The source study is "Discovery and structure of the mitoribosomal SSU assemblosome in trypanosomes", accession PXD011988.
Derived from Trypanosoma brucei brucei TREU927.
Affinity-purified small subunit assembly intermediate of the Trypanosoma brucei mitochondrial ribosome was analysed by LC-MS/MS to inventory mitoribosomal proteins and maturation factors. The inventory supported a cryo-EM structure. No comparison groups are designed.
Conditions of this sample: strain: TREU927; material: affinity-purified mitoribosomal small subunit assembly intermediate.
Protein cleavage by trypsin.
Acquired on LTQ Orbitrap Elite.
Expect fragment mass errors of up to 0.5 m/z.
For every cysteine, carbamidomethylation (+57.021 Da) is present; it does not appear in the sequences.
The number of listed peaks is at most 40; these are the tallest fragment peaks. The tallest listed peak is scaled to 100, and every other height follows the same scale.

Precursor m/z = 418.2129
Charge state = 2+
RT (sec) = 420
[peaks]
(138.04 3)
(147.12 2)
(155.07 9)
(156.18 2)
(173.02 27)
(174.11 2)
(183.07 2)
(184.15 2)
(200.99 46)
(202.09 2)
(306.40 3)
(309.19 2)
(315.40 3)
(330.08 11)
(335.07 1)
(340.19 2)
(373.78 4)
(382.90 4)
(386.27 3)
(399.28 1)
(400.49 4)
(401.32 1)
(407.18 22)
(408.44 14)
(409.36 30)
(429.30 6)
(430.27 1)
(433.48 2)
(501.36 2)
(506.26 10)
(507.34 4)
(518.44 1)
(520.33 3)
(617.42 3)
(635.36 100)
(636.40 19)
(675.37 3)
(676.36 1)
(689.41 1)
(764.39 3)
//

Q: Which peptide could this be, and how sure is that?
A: AEEVPYK (confidence 0.99)

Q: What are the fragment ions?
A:
  147.12 y1
  173.02 a2
  183.07 b2-H2O
  200.99 b2
  309.19 y5-H2O^2
  330.08 b3
  373.78 y6-H2O^2
  382.90 y6^2
  407.18 y3
  409.36 p-H2O^2
  429.30 b4
  430.27 b4+i
  506.26 y4
  507.34 y4+i
  617.42 y5-H2O
  635.36 y5
  636.40 y5+i
  764.39 y6

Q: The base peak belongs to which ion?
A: The peak at m/z 635.36 belongs to y5, i.e. the last 5 residues (EVPYK), charge 1+.

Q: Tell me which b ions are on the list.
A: b2, b3 and b4.

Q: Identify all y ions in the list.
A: y1, y3, y4, y5 and y6.

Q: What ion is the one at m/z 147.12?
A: The identity of the m/z 147.12 peak is y1: the last residue (K), charge 1+.